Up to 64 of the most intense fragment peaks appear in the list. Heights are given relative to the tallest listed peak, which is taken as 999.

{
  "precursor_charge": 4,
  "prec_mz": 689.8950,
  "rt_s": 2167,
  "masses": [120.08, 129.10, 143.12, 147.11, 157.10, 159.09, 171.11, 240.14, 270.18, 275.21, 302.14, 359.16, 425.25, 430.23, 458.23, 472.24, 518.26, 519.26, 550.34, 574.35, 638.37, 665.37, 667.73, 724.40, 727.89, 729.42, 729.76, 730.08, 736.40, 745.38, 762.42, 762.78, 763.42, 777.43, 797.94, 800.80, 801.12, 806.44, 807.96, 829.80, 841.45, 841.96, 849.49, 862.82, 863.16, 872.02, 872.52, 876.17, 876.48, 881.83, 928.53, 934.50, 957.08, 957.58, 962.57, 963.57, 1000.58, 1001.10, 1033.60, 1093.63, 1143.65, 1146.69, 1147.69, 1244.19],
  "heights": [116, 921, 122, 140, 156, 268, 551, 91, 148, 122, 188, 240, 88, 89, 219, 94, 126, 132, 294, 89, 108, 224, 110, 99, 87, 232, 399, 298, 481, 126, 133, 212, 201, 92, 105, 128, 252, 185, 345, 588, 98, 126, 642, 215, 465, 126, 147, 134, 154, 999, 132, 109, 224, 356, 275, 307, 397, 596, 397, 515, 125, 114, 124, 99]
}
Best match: IGVSDVWSGLKPQDKLAILADFQKK
Probability correct: 0.99
Modifications: none; Chemical formula: C127H206N32O36; Calculated mass: 2755.5273 Da; Precursor mass error: +8.6 ppm; Cleavages seen: 19 of 24; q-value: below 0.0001; Protein: P-type Zn(2+) transporter (C3Y92_13170, A0A4P6HM71); Residues: 487-511; Measured neutral mass: 2755.551 Da; Stretches of unproven order: G9-L10, P12-K15, F22-Q23
Fragment annotation: 881.83 = y24^3, 129.10 = y1-H2O, 849.49 = y7, 829.80 = y22^3, 171.11 = b2, 1093.63 = y19^2, 736.40 = y6, 863.16 = y23^3 13C, 729.76 = y19^3 13C, 1000.58 = y18^2, 1033.60 = y9, 957.58 = y17^2 13C, 807.96 = y14^2, 963.57 = y8 13C, 550.34 = y4, 962.57 = y8, 159.09 = immonium W, 359.16 = int. GVSD, 729.42 = y19^3, 957.08 = y17^2, 665.37 = y5, 862.82 = y23^3, 302.14 = int. VSD, 157.10 = int. GV, 270.18 = b3, 147.11 = y1, 519.26 = int. DFQK, 800.80 = y21^3, 872.02 = y15^2, 1147.69 = y10 13C, 143.12 = a2, 275.21 = y2, 120.08 = immonium F, 1146.69 = y10, 638.37 = y17^3, 1244.19 = y22^2, 472.24 = b5, 425.25 = y7^2

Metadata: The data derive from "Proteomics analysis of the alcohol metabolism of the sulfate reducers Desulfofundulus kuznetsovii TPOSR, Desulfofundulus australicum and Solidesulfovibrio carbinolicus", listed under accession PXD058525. Sample details: material: cells; genotype: wild type; treatment: electron donor: ethanol; dose: 20 mM; medium: sulfate basal medium with cobalt and vitamin B12; time: mid-exponential phase. Enzymatic digestion was performed using trypsin. The measurements used Orbitrap Exploris 480 as the mass spectrometer and HCD for fragmentation.